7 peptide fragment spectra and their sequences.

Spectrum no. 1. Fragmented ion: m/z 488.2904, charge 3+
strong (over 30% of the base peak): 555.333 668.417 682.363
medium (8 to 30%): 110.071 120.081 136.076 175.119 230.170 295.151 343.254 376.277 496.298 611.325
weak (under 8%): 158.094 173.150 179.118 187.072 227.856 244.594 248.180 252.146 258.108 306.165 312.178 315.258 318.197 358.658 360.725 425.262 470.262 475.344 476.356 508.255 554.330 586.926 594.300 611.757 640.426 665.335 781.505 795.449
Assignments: y1 +R (175.119), y2 +H (312.178), y3 +L (425.262), y4 +A (496.298), y5 +D (611.325), y5^2 (306.165), y6 +A (682.363), y7 +I (795.449), b1 +(+229.16)-L (343.254), b3 +PD (555.333), b4 +L (668.417), b5 +I (781.505), y1-NH3 (158.094), y2-NH3 (295.151), y5-NH3 (594.300), y6-NH3 (665.335), a1 (315.258), a4 (640.426), internal AD (187.072), internal ADA (258.108), immonium H (110.071), whole tag (230.170)
Candidates, best first: {"(+229.16)-LPDLIADALHR": 0.99}
From protein: Neurexin-2 (NRXN2, Q9P2S2) | Position in protein: 1075-1085 | Taxon: Homo sapiens | Observed mass: 1461.849 Da | Residues whose order the peaks leave open: P2-D3

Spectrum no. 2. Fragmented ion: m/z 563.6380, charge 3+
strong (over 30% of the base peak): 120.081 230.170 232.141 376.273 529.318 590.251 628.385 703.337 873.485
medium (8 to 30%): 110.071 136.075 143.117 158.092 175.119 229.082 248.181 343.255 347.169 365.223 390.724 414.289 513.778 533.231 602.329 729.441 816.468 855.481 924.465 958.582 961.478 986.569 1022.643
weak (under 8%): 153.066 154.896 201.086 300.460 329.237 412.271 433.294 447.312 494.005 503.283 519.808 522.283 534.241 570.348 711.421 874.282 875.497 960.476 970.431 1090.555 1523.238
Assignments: y1 +R (175.119), y2 +G (232.141), y3 +D (347.169), y5 +GE (533.231), y6 +G (590.251), y7 +I (703.337), y10 +SGL (960.476), b1 +(+229.16)-I (343.255), b2 +A (414.289), b3 +D (529.318), b4 +V (628.385), b5 +T (729.441), b6 +S (816.468), b7 +G (873.485), b8 +L (986.569), y1-NH3 (158.092), b5-H2O (711.421), b7-H2O (855.481), a8 (958.582), whole tag (230.170)
Candidates, best first: {"(+229.16)-IADVTSGLIGGEDGR": 0.99}
From protein: Phosphatidylinositol-glycan-specific phospholipase D (GPLD1, P80108) | Position in protein: 743-757 | Taxon: Homo sapiens | Observed mass: 1687.892 Da | Residues whose order the peaks leave open: G11-E12

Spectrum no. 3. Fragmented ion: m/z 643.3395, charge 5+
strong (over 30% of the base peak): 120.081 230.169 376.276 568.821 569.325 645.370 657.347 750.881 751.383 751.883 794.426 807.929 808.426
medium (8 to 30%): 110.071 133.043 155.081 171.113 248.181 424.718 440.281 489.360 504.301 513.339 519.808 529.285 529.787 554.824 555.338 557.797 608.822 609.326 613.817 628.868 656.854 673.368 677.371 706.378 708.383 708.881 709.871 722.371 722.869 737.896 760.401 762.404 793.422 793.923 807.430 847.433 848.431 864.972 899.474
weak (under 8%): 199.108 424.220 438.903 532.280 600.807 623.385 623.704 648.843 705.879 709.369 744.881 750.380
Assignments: y1 +K(+229.16) (376.276), y2 +H (513.339), y3 +C(+57.02) (673.368), y4 +S (760.401), y5 +S (847.433), y5^2 (424.220), y7^2 +PL (529.285), y8^2 +G (557.797), y10^2 +PT (656.854), b4^2 (504.301), b5^2 +E (568.821), b7^2 +FC(+57.02) (722.371), b8^2 +G (750.881), b9^2 +L (807.430), immonium H (110.071), immonium F (120.081), immonium C(cam) (133.043), whole tag (230.169), y7^2 M+1 (529.787), b5^2 M+1 (569.325), b7^2 M+1 (722.869), b8^2 M+1 (751.383), b8^2 M+2 (751.883), y5 M+1 (848.431)
Candidates, best first: {"(+229.16)-YQK(+229.16)EEFC(+57.02)GLLSSPTGPLSSC(+57.02)HK(+229.16)": 0.99}
From protein: IgGFc-binding protein (FCGBP, Q9Y6R7) | Taxon: Homo sapiens | Observed mass: 3211.661 Da | Residues whose order the peaks leave open: Y1-E4, F6-C7, L10-S12, P13-T14, P16-L17

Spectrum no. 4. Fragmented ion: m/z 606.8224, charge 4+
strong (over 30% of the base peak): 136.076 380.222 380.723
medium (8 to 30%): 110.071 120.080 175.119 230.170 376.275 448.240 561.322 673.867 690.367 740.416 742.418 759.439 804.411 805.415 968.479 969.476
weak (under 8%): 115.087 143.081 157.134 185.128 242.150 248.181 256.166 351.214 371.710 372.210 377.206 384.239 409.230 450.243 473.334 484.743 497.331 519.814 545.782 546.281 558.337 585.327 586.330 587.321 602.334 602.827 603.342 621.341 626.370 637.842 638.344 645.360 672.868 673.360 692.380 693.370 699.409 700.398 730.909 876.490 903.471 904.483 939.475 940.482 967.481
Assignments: y1 +R (175.119), y3 +PH (409.230), y6 +PPR (759.439), y6^2 (380.222), y12^2 (672.868), b1 +(+229.16)-M(+15.99) (377.206), b2 +A (448.240), b3 +L (561.322), b4 +E (690.367), b5 +N (804.411), b6 +Y (967.481), y5-NH3 (645.360), y6-NH3 (742.418), y6-NH3^2 (371.710), b3-CH4SO (497.331), b4-CH4SO (626.370), b5-CH4SO (740.416), b6-CH4SO (903.471), a6 (939.475), internal AA-CO (115.087), internal AA (143.081), internal AL-CO (157.134), internal AL (185.128), internal LQ (242.150), internal LAA (256.166), internal PPR (351.214), internal PPRPH (585.327), immonium H (110.071), immonium Y (136.076), whole tag (230.170), a6 M+1 (940.482)
Candidates, best first: {"(+229.16)-M(+15.99)ALENYLAALQSDPPRPHR": 0.99}
From protein: Amyloid beta precursor like protein 2 (APLP2, Q06481) | Position in protein: 470-488 | Taxon: Homo sapiens | Observed mass: 2423.260 Da | Residues whose order the peaks leave open: A8-D13, P14-R16, P17-H18

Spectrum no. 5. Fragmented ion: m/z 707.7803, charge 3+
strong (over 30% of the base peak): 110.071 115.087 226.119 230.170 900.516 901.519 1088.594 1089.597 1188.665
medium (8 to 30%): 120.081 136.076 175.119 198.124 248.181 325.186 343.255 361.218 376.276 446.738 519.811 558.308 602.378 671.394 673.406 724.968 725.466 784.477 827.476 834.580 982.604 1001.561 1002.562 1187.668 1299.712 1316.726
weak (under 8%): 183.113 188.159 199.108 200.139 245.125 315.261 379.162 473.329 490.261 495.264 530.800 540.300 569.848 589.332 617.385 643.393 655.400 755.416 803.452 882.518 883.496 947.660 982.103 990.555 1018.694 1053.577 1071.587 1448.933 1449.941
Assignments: y1 +K(+229.16) (376.276), y3 +TK(+229.16) (834.580), y4 +I (947.660), y5 +A (1018.694), y9 (1448.933), y9^2 (724.968), b1 +(+229.16)-L (343.255), b4 +TAS (602.378), b5 +A (673.406), b7 +PG (827.476), b8 +Y (990.555), b5-H2O (655.400), a1 (315.261), immonium Y (136.076), whole tag (230.170), y9^2 M+1 (725.466), y9 M+1 (1449.941)
Candidates, best first: {"(+229.16)-LTASAPGYLAITK(+229.16)K(+229.16)": 0.90}
From protein: Carboxypeptidase E (CPE, P16870) | Position in protein: 421-434 | Taxon: Homo sapiens | Observed mass: 2120.319 Da | Residues whose order the peaks leave open: T2-S4, P6-G7, T12-K13

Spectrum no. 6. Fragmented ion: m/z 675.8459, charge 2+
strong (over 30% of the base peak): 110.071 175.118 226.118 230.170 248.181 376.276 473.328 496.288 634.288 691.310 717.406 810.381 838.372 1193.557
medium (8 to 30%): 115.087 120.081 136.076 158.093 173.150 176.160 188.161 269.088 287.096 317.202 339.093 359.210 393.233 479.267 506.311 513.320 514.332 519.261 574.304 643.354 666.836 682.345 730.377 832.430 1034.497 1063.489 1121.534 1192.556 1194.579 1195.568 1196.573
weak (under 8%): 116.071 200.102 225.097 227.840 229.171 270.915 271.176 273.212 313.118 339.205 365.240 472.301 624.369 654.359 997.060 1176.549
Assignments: y1 +R (175.118), y4 +PQI (513.320), y6 +GF (717.406), y6^2 (359.210), y7 +D (832.430), y9 +SD (1034.497), b1 +(+229.16)-S (317.202), b3 +SD (519.261), b4 +D (634.288), b5 +G (691.310), b6 +F (838.372), b8 +PQ (1063.489), y1-NH3 (158.093), y2-NH3 (271.176), y4-NH3 (496.288), y5-NH3 (643.354), a6 (810.381), prec-H2O^2 (666.836), internal PQI (339.205), immonium F (120.081), whole tag (230.170)
Candidates, best first: {"(+229.16)-SSDDGFPQIR": 0.99}
From protein: Sialate O-acetylesterase (SIAE, Q9HAT2) | Position in protein: 331-340 | Taxon: Homo sapiens | Observed mass: 1349.677 Da | Residues whose order the peaks leave open: S2-D3, P7-Q8

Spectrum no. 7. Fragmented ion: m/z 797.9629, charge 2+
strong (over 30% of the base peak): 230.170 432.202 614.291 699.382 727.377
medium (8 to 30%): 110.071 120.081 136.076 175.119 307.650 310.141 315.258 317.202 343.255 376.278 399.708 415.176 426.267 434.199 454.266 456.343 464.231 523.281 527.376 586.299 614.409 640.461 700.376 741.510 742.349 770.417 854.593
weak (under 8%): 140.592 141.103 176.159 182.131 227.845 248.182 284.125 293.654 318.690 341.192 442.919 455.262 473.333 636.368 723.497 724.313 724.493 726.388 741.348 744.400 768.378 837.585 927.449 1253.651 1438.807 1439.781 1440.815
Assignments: y1 +R (175.119), y3 +PC(+57.02) (432.202), b1 +(+229.16)-L (343.255), b2 +L (456.343), b3 +A (527.376), b4 +L (640.461), b5 +T (741.510), b6 +L (854.593), y3-NH3 (415.176), y6-NH3 (724.313), b5-H2O (723.497), a1 (315.258), internal PPD (310.141), whole tag (230.170)
Candidates, best first: {"(+229.16)-LLALTLPPDPC(+57.02)R": 0.99}
From protein: Multiple epidermal growth factor-like domains protein 8 (MEGF8, Q7Z7M0) | Position in protein: 1867-1878 | Taxon: Homo sapiens | Observed mass: 1593.911 Da | Residues whose order the peaks leave open: P7-D9, P10-C11

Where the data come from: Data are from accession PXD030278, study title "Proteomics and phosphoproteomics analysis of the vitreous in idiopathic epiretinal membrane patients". The biological material was derived from Homo sapiens. enzyme=trypsin. Instrument: Orbitrap Exploris 480; fragmentation: HCD.